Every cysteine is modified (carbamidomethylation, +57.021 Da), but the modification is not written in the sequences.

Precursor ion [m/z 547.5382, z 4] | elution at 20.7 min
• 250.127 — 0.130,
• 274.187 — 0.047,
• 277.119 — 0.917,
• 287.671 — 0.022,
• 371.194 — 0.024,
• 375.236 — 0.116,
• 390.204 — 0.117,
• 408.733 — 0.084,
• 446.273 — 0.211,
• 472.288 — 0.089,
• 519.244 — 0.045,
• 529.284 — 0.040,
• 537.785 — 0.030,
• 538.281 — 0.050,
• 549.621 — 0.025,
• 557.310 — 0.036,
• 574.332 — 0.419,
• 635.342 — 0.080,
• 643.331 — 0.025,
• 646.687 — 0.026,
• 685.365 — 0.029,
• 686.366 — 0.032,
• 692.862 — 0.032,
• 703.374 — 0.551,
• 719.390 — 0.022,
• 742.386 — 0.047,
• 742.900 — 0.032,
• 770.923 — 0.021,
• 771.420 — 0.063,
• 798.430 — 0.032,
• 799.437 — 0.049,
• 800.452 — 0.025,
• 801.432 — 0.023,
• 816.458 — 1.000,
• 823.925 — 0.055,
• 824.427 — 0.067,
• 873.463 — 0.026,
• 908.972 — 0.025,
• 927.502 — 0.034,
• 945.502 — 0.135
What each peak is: 274.187: y(2), 375.236: y(3), 472.288: y(4), 635.342: y(11)++, 692.862: y(12)++, 742.386: y(13)++, 823.925: y(14)++, 549.621: y(14)+++, 873.463: y(15)++, 908.972: y(16)++, 371.194: b(4), 685.365: b(13)-NH3++, 824.427: y(14)++ iso1
Peptide call: GALEAVYVDPDKKDVDPTVR [0.90]
Modifications: none
Monoisotopic mass: 2186.1219 Da
Share of listed intensity explained: 14%
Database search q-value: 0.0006
From protein: MJ0042 family finger-like domain protein (MXAN_5723, Q1D0G2)
Position in protein: 446-465
Precursor neutral mass: 2186.124 Da
Stretches of unproven order: G1-E4, P10-D16, V19-R20

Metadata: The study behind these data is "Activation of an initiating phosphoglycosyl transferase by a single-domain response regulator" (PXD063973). Source species: Myxococcus xanthus DK 1622. Sample details: strain: DK1622 background; material: cells. Digestion was done with trypsin. Acquisition: HCD on Orbitrap Exploris 480.